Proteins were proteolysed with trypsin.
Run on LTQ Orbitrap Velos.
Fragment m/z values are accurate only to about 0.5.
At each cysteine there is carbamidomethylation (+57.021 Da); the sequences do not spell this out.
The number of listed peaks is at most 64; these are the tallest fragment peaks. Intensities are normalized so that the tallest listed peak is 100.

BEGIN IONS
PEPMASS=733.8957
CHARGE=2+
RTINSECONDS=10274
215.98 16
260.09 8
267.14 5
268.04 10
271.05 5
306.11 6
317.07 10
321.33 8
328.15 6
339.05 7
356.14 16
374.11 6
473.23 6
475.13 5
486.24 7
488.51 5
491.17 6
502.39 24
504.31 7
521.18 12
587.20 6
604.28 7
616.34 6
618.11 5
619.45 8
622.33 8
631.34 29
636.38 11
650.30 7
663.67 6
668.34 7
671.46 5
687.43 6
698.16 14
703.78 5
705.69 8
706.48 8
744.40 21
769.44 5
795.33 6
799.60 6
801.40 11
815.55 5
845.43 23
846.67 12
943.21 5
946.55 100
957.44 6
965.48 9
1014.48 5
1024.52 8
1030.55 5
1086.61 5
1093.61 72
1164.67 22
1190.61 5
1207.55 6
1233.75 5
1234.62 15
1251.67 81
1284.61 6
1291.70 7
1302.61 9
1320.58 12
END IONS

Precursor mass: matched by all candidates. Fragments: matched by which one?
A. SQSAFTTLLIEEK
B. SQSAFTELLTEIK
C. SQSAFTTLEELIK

C, namely SQSAFTTLEELIK. Count of matched b and y ions: 12 for A, 12 for B and 16 for C.

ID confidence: 99%
Assigned peaks:
215.98: b2
260.09: y2
356.14: b4-18
374.11: b4
502.39: y4
504.31: b5-17
521.18: b5
604.28: b6-18
622.33: b6
631.34: y5
744.40: y6
845.43: y7
946.55: y8
965.48: b9
1093.61: y9
1164.67: y10
1190.61: b11-17
1207.55: b11
1233.75: y11-18
1234.62: y11-17
1251.67: y11
1302.61: b12-18
1320.58: b12